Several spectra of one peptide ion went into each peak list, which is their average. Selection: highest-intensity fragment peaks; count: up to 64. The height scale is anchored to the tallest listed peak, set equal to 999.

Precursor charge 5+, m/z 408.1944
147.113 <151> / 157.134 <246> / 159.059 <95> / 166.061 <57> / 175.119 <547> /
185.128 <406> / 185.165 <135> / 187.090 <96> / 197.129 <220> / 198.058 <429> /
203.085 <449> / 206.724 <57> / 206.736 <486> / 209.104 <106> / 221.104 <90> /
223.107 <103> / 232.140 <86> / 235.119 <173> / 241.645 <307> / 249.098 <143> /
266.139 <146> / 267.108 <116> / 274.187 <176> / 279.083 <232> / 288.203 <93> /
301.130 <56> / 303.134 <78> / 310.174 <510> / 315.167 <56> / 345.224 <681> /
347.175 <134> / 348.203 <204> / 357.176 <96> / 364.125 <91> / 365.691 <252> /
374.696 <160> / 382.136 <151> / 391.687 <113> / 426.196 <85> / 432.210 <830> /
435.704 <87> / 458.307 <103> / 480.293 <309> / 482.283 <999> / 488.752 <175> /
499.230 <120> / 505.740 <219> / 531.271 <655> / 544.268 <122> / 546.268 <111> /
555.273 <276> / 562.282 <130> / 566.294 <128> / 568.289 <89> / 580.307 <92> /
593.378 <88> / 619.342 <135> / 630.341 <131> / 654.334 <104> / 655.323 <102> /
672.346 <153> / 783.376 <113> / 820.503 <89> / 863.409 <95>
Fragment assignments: y1 = 175.119, y4(2+) = 241.645, y2 = 274.187, b2 = 279.083, y5(2+) = 310.174, y3 = 345.224, internal PLH = 348.203, internal QID = 357.176, internal DEH-18 = 364.125, y6-18(2+) = 365.691, y6(2+) = 374.696, internal DEH = 382.136, y7(2+) = 432.210, y4 = 482.283, y8(2+) = 488.752, y9-17(2+) = 544.268, b5-64 = 562.282, internal PLHYG = 568.289, y5 = 619.342, internal PLHYGS = 655.323, y7 = 863.409
Proposed peptide: MM(+15.99)PLHYGSQIDEHHAVR
Assignment confidence: 0.60
Other possibilities: M(+15.99)MPLHYGSQIDEHHAVR [0.40]
Species: Escherichia coli

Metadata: Species of origin: Escherichia coli. Fragmentation used: HCD.